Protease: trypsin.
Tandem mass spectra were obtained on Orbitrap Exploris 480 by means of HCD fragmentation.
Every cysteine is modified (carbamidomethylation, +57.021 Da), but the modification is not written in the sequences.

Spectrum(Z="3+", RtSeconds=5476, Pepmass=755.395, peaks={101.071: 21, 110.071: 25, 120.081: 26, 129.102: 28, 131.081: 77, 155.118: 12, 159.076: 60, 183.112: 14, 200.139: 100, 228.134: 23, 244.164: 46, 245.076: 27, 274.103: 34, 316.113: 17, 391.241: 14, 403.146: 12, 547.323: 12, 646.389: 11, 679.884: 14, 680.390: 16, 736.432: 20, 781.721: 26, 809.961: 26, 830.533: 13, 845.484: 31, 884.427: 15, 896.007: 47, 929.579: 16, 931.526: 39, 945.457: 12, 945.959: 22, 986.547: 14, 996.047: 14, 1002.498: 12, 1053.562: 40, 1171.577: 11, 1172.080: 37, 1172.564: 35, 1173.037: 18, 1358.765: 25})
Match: SADEATAFIGEN(+0.98)KVAIVGVFPK - probable
Modified residues: deamidation on N12
Bond coverage: 13 of 21
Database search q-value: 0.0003
Measured neutral mass: 2263.163 Da
Residues whose order the peaks leave open: S1-A2, G10-K13, V14-I16, G18-V19, P21-K22
Identified fragments:
m/z 244.164: y2
m/z 391.241: y3
m/z 547.323: y5
m/z 646.389: y6
m/z 929.579: y9
m/z 1358.765: y13
m/z 679.884: y13++
m/z 736.432: y14++
m/z 809.961: y15++
m/z 845.484: y16++
m/z 896.007: y17++
m/z 931.526: y18++
m/z 996.047: y19++
m/z 1053.562: y20++
m/z 159.076: b2
m/z 274.103: b3
m/z 403.146: b4
m/z 129.102: y1-H2O
m/z 1002.498: b20-NH3++
m/z 131.081: a2
m/z 245.076: int. DE
m/z 316.113: int. ADE
m/z 120.081: imm(F)
m/z 680.390: y13++ isotope